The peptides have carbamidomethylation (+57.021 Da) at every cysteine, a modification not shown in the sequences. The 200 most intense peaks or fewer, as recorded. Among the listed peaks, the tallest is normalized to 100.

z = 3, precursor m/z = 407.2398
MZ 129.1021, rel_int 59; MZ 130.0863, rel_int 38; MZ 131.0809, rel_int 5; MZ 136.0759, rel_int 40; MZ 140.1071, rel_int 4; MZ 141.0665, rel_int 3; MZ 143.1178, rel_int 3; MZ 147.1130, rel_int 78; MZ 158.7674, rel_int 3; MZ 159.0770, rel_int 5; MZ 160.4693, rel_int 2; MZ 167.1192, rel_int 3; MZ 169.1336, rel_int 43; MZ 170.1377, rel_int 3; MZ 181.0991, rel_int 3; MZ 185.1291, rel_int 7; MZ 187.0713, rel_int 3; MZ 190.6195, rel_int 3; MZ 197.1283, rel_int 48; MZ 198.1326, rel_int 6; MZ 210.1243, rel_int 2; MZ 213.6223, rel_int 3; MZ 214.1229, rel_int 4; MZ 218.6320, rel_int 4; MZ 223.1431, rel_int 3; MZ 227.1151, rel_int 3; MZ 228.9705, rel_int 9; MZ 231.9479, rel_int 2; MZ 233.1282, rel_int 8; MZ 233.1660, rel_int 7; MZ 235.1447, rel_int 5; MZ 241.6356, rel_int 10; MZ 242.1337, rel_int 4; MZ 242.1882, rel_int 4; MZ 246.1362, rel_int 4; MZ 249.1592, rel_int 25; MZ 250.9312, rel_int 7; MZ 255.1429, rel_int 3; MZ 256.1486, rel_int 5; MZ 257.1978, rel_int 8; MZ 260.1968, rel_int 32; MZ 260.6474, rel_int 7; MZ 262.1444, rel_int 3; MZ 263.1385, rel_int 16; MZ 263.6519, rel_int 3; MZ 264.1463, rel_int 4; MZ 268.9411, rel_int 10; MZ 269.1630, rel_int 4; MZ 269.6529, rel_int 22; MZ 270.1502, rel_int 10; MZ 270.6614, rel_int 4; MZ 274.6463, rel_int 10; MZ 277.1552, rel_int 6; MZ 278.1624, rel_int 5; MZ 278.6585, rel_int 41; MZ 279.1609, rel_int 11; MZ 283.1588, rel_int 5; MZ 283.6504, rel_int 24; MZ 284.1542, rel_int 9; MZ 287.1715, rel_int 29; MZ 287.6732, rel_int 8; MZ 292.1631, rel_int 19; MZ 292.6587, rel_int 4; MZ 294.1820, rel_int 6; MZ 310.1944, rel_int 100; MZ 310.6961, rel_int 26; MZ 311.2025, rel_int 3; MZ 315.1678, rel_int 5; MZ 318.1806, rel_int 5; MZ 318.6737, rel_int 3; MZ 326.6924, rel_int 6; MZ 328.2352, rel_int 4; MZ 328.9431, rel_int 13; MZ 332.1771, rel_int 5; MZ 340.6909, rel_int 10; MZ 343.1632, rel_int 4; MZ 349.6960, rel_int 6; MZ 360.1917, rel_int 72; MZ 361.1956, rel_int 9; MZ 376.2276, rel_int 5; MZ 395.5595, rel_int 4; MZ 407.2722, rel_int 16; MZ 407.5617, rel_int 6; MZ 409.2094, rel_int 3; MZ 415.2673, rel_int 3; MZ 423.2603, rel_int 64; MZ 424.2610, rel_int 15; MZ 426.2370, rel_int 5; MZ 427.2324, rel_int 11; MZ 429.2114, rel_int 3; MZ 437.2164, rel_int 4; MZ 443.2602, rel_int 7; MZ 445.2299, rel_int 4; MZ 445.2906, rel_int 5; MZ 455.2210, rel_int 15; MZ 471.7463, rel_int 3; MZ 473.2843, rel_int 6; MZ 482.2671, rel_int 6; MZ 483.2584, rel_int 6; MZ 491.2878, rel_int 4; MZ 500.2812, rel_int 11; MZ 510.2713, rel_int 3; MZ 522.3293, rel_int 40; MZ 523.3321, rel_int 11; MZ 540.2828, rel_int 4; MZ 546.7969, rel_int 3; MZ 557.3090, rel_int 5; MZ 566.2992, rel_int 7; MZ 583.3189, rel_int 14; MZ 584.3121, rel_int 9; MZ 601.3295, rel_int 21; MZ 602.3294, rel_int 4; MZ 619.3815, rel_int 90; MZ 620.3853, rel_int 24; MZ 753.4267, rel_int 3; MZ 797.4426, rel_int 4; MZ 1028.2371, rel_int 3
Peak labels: y1 = 147.1130, y2 = 260.1968, y3 = 423.2603, y4 = 522.3293, y5 = 619.3815, y5²⁺ = 310.1944, y9²⁺ = 482.2671, b2 = 257.1978, b2²⁺ = 129.1021, b3 = 328.2352, b4 = 443.2602, b5 = 500.2812, b6 = 601.3295, b7²⁺ = 349.6960, b8 = 797.4426, y1-NH3 = 130.0863, y2-H2O = 242.1882, b4-NH3 = 426.2370, b4-NH3²⁺ = 213.6223, b5-NH3 = 483.2584, b5-NH3²⁺ = 242.1337, b6-H2O = 583.3189, b6-H2O²⁺ = 292.1631, b6-NH3²⁺ = 292.6587, b7-H2O²⁺ = 340.6909, a4 = 415.2673, GT-CO internal = 131.0809, GT-H2O internal = 141.0665, GT internal = 159.0770, PV-CO internal = 169.1336, AD internal = 187.0713, PV internal = 197.1283, VY-CO internal = 235.1447, YI-CO internal = 249.1592, VY internal = 263.1385, YI internal = 277.1552, KAD internal = 315.1678, PVY internal = 360.1917, imm. Y = 136.0759, PV-CO internal iso1 = 170.1377, PV internal iso1 = 198.1326, y5²⁺ iso1 = 310.6961, PVY internal iso1 = 361.1956, y3 iso1 = 424.2610, y4 iso1 = 523.3321, b6 iso1 = 602.3294, y5 iso1 = 620.3853
Best match: KKADGTPVYIK
Estimated confidence: 99%
PTMs: none; Chemical formula: C56H94N14O16; Calculated mass: 1218.6972 Da; Share of listed intensity explained: 68%; Neutral mass: 1218.698 Da; Order not fixed by the main ion series: none

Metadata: Experimental condition: organism: Metallosphaera javensis; material: whole cells; treatment: none (host monoculture). Peptides were produced with trypsin as the protease. The instrument was Orbitrap Exploris 480, and the fragmentation method was HCD.